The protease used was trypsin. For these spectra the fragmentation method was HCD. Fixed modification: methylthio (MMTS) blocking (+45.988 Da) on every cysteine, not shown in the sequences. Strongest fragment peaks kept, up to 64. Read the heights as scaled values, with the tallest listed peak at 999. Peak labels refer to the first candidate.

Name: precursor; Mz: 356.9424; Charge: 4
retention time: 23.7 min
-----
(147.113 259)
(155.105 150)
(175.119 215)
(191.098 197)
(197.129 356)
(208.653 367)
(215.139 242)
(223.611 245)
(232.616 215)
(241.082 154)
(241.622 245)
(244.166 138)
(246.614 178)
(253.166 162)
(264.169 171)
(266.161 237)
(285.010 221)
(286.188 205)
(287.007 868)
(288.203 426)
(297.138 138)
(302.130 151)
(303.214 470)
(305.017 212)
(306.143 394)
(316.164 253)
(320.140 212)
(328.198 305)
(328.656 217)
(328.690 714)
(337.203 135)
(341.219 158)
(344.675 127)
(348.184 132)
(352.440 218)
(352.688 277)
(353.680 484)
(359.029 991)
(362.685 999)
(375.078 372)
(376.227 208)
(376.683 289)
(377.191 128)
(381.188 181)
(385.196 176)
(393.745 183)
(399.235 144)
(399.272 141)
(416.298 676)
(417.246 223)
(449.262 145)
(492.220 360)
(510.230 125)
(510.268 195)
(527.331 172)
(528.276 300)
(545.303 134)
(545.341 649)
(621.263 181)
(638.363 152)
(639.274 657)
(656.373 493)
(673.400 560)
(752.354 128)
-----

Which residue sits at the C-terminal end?
K (lysine).

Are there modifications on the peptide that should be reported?
None.

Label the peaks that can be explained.
147.113 y1, 303.214 y2, 416.298 y3, 208.653 y3^2, 545.341 y4, 673.400 y5, 337.203 y5^2, 393.745 y6^2, 266.161 b2, 381.188 b3, 191.098 b3^2, 510.230 b4, 639.274 b5, 320.140 b5^2, 752.354 b6, 376.683 b6^2, 286.188 y2-NH3, 399.272 y3-NH3, 527.331 y4-H2O, 264.169 y4-H2O^2, 656.373 y5-NH3, 328.198 y5-H2O^2, 328.690 y5-NH3^2, 449.262 y7-H2O^2, 492.220 b4-H2O, 246.614 b4-H2O^2, 621.263 b5-H2O, 352.440 parent-H2O^4, 352.688 parent-NH3^4, 399.235 int. ELR

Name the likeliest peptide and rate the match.
HKDEEIQELRK (very strong)

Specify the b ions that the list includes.
b2, b3, b4, b5 and b6.